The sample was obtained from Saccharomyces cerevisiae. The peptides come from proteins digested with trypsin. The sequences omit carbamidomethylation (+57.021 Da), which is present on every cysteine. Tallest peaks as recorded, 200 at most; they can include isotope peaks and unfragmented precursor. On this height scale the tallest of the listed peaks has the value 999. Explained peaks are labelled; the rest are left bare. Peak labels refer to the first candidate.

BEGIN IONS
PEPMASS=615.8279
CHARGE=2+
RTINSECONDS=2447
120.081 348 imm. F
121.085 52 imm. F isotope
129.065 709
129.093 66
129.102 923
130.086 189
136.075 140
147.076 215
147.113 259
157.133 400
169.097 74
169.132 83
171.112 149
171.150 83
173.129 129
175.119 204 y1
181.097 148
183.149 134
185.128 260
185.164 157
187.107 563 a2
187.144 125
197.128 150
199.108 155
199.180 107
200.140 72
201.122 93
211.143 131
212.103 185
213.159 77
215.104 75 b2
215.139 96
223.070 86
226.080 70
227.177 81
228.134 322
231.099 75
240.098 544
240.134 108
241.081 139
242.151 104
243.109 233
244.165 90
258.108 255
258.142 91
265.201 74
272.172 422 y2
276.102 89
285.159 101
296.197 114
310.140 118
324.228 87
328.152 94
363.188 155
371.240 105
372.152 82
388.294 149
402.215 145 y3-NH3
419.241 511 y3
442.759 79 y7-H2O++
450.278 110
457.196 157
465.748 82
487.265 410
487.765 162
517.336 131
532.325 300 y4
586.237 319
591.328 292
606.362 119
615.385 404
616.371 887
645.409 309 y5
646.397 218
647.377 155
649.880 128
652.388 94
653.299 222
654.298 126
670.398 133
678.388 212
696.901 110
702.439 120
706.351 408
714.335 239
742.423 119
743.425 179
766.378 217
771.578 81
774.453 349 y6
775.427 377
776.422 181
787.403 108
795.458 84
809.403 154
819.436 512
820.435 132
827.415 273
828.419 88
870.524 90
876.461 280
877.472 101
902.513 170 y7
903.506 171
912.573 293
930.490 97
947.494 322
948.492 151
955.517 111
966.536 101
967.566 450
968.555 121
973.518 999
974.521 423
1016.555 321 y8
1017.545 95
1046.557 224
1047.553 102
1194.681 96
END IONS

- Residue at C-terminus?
  Arginine, R.

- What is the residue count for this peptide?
  A total of 10 residues.

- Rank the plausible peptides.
  DVNQELLFPR
Assignment confidence: 99%

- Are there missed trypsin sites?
  No missed cleavages.

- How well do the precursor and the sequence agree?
  +0.7 ppm, based on a calculated m/z of 615.8275.